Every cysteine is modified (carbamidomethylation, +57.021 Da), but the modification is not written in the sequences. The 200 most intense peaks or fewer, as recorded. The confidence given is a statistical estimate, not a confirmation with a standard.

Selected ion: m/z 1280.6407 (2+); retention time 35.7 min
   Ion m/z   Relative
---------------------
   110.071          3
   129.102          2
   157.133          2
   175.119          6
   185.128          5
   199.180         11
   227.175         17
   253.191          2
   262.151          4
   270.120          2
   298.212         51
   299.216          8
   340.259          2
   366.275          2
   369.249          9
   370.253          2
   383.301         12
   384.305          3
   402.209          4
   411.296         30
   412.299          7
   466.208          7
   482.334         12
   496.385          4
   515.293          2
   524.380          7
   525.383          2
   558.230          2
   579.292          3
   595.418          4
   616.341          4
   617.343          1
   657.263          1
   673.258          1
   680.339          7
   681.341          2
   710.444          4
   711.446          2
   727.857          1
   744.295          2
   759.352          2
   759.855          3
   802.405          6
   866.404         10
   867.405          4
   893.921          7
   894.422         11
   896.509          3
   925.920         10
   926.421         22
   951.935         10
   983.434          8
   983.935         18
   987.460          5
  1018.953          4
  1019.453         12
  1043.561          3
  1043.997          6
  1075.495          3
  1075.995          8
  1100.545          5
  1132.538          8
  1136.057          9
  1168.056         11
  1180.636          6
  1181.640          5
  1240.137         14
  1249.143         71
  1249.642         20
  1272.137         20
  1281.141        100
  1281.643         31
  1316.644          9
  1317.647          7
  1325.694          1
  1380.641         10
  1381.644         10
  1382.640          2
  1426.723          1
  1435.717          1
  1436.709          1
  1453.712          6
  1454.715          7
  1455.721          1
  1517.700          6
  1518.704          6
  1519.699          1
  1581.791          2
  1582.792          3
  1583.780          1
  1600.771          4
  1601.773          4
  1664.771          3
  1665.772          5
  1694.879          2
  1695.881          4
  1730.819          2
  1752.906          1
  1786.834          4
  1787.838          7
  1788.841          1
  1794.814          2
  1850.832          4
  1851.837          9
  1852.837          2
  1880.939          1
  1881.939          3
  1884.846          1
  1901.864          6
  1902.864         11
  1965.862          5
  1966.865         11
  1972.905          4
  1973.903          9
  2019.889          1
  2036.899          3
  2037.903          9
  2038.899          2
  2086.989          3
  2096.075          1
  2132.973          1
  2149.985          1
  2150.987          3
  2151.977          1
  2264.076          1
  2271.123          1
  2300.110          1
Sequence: LIALLAN(+0.98)GEFHSGEQLGETLGM(+15.99)SR (99%)
Molecular formula: C110H178N30O38S
Calculated monoisotopic mass: 2559.2639 Da
Mass error: +1.1 ppm
Intensity explained: 58%
Cleavages seen: 16 of 23
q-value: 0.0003
Neutral mass: 2559.267 Da
Residues the ladder does not order: G8-E9, S12-Q15, G17-E18, G21-M22
Marked peaks: 298.21 b3, 411.30 b4, 926.42 y17^2+ 13C, 1272.14 parent-NH3^2+, 983.94 y18^2+ 13C, 227.18 b2, 383.30 a4, 199.18 a2, 1966.87 y18 13C, 1902.86 y18-CH4SO 13C, 894.42 y17-CH4SO^2+ 13C, 925.92 y17^2+, 1380.64 y13, 1381.64 y13 13C, 866.40 y8, 1316.64 y13-CH4SO, 1851.84 y17 13C, 369.25 internal ALLA, 1973.90 y19-CH4SO 13C, 983.43 y18^2+, 299.22 b3 13C, 1317.65 y13-CH4SO 13C, 1454.72 y14-CH4SO 13C, 1787.84 y17-CH4SO 13C, 524.38 b5, 412.30 b4 13C, 466.21 y4, 680.34 y6, 893.92 y17-CH4SO^2+, 1453.71 y14-CH4SO, 1518.70 y14 13C, 1901.86 y18-CH4SO, 802.41 y8-CH4SO, 1517.70 y14, 175.12 y1, 1180.64 b11, 1181.64 b11 13C, 1965.86 y18, 1665.77 y15 13C, 1601.77 y15-CH4SO 13C, 595.42 b6, 262.15 y2, 1786.83 y17-CH4SO, 1850.83 y17, 1972.91 y19-CH4SO, 1018.95 y19^2+, 867.41 y8 13C, 616.34 y6-CH4SO, 402.21 y4-CH4SO, 496.39 a5, 710.44 b7, 1600.77 y15-CH4SO, 1664.77 y15, 2036.90 y19, 579.29 y5, 759.86 y14^2+ 13C, 1075.50 y20^2+, 110.07 imm(H), 384.31 a4 13C, 1582.79 b15 13C, 896.51 b9, 759.35 y14^2+, 525.38 b5 13C, 681.34 y6 13C, 1581.79 b15, 515.29 y5-CH4SO, 1694.88 b16, 370.25 internal ALLA 13C, 1852.84 y17 13C2, 711.45 b7 13C, 1382.64 y13 13C2, 1455.72 y14-CH4SO 13C2, 1788.84 y17-CH4SO 13C2, 1519.70 y14 13C2, 617.34 y6-CH4SO 13C, 1880.94 b18, 1436.71 b14-NH3, 2149.99 y20, 1435.72 b14-H2O, 2132.97 y20-NH3

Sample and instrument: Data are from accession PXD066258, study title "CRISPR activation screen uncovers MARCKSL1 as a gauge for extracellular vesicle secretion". Sample species: Homo sapiens. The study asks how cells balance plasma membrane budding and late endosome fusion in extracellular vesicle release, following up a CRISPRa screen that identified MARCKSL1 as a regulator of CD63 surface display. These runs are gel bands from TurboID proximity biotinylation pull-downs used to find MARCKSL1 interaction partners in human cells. The proteins underwent trypsin digestion. The fragments were produced by HCD.